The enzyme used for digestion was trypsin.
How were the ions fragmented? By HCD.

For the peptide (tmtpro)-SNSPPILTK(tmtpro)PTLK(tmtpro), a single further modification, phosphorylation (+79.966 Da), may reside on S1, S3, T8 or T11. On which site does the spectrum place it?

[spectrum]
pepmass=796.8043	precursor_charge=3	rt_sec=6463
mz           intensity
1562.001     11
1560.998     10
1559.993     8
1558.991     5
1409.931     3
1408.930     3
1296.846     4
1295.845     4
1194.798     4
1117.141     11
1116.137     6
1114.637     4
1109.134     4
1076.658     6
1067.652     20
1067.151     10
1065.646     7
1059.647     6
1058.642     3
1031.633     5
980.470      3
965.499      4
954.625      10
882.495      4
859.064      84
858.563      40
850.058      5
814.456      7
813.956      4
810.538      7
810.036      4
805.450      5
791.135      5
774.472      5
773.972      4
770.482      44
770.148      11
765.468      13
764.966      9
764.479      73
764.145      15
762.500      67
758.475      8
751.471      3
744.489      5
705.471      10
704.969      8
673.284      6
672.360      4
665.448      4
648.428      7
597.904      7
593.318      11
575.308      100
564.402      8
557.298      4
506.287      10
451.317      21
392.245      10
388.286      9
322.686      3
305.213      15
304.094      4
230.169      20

Modification at S3 explains b1+ at 392.245 and b2+ at 506.287; modification at S1 does not. The fragment evidence, b3+ at 673.284, y7++ at 704.969 and y10++ at 858.563, agrees with S3 but not with T8. S3 fits y7++ at 704.969, y4+ at 762.500 and y10++ at 858.563; the alternative, T11, fails to. The modification is assigned to S3: (tmtpro)-SNS(ph)PPILTK(tmtpro)PTLK(tmtpro).

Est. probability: 0.99
Peak annotations: 451.317 = y1+, 564.402 = y2+, 665.448 = y3+, 762.500 = y4+, 1194.798 = y5+, 597.904 = y5++, 1295.845 = y6+, 648.428 = y6++, 1408.930 = y7+, 704.969 = y7++, 810.036 = y9++, 858.563 = y10++, 392.245 = b1+, 506.287 = b2+, 673.284 = b3+, 980.470 = b6+, 813.956 = b9++, 744.489 = y4-H2O+, 850.058 = y10-NH3++, 575.308 = b3-H3PO4+, 672.360 = b4-H3PO4+, 882.495 = b6-H3PO4+, 764.966 = b9-H3PO4++, 764.145 = parent-H3PO4+++, 791.135 = parent-NH3+++, 954.625 = int(PPILTK(tmtpro)), 305.213 = whole tag, 705.471 = y7++ 13C, 765.468 = b9-H3PO4++ 13C, 810.538 = y9++ 13C, 814.456 = b9++ 13C, 1296.846 = y6+ 13C, 1409.931 = y7+ 13C